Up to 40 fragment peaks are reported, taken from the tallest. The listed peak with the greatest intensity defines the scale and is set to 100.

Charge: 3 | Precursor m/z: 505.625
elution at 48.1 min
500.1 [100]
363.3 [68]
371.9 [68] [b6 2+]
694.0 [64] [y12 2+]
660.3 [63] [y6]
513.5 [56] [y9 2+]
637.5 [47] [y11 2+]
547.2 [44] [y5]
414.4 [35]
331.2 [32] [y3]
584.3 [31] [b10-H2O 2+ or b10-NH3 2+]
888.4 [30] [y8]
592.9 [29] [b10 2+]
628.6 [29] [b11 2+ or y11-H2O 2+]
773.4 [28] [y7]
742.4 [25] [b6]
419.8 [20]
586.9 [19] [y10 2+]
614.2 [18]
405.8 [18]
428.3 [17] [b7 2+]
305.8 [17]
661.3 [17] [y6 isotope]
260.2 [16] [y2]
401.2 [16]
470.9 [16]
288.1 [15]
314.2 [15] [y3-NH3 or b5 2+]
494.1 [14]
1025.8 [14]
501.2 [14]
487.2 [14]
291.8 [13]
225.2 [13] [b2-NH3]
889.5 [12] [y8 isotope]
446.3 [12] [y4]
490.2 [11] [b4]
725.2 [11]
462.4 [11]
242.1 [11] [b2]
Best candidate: KLTFHDILTDALK
Confidence: 99%
Mods: none
Elemental formula: C70H115N17O20
Share of listed intensity explained: 62%
Cleavages seen: 11 of 12
Measured neutral mass: 1513.853 Da
Stretches of unproven order: L12-K13

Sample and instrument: The sample derives from Bacillus subtilis subsp. subtilis NCIB 3610 = ATCC 6051 = DSM 10. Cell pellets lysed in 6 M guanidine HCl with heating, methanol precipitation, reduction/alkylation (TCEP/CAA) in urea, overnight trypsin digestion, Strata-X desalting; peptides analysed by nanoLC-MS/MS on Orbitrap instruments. Experimental condition: strain: NCIB 3610; material: pellicle biofilm cells; time: 32 h. The protease here was trypsin. Which fragmentation method? HCD. Expect fragment mass errors of up to 0.5 m/z.